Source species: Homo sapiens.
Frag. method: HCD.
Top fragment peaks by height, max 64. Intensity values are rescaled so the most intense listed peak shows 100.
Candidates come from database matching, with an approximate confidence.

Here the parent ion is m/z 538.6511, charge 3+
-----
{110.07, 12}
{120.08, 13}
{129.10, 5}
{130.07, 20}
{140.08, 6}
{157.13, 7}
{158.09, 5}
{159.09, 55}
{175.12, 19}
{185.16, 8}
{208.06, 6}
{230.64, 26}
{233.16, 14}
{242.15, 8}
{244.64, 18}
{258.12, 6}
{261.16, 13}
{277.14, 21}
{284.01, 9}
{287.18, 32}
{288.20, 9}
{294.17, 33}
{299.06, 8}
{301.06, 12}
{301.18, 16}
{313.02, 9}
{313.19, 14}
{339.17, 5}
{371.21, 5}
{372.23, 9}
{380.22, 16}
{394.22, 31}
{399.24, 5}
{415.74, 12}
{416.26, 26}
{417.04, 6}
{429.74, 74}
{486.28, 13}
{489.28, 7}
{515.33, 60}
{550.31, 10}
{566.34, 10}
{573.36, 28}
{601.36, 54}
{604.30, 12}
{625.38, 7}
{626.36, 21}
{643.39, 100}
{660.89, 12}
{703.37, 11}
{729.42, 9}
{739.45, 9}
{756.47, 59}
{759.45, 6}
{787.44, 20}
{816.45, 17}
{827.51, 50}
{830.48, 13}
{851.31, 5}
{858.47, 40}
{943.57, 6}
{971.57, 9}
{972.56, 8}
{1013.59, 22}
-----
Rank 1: HRPPIWAIQVQLR (prob. 99%)
Explained intensity: 71%
From protein: E3 ubiquitin-protein ligase ZNRF4 (ZNRF4, Q8WWF5)
Location: 379-391
Taxon: Homo sapiens
Neutral mass: 1612.931 Da
Identified fragments: y1 +R 175.12 | y2 +L 288.20 | y3 +Q 416.26 | y4 +V 515.33 | y5 +Q 643.39 | y6 +I 756.47 | y7 +A 827.51 | y8 +W 1013.59 | y11 2+ +PPI 660.89 | b2 +HR 294.17 | b4 2+ +PP 244.64 | b5 +I 601.36 | b5 2+ 301.18 | b6 +W 787.44 | b6 2+ 394.22 | b7 +A 858.47 | b7 2+ 429.74 | b8 2+ +I 486.28 | b9 2+ +Q 550.31 | y1-NH3 158.09 | y3-NH3 399.24 | y5-NH3 626.36 | y6-NH3 739.45 | b2-NH3 277.14 | a5 573.36 | a6 759.45 | a7 830.48 | int. IQ 242.15 | int. WA 258.12 | int. IWA 371.21 | imm. H 110.07 | imm. W 159.09